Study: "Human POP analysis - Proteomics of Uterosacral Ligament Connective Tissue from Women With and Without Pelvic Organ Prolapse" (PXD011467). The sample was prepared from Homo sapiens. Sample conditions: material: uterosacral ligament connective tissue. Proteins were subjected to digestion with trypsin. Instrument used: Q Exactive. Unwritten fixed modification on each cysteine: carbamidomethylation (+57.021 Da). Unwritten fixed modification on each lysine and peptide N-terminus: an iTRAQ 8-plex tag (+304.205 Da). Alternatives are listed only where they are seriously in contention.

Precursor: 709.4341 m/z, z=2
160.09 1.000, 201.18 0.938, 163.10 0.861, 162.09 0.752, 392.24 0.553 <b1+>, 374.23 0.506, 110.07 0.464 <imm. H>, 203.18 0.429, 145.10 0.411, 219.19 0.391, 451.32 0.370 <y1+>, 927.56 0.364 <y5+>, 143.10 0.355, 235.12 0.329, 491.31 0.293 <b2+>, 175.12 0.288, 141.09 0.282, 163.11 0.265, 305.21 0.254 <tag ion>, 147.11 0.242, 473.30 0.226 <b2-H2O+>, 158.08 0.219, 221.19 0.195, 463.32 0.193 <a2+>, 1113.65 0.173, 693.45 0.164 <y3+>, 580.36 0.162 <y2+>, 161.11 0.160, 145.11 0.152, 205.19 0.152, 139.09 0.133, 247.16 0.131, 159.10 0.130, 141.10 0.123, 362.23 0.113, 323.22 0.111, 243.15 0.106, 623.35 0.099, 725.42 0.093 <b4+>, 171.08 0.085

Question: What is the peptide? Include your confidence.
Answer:
  SVPHLQ(+0.98)K, confident, 99%

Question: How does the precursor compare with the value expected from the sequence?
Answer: Theoretical m/z 709.4348; mass error -1.0 ppm.

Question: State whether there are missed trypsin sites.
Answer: Count: 0.

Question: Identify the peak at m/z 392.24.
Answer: m/z 392.24 is due to b1+, that is, the first residue (S), charge 1+.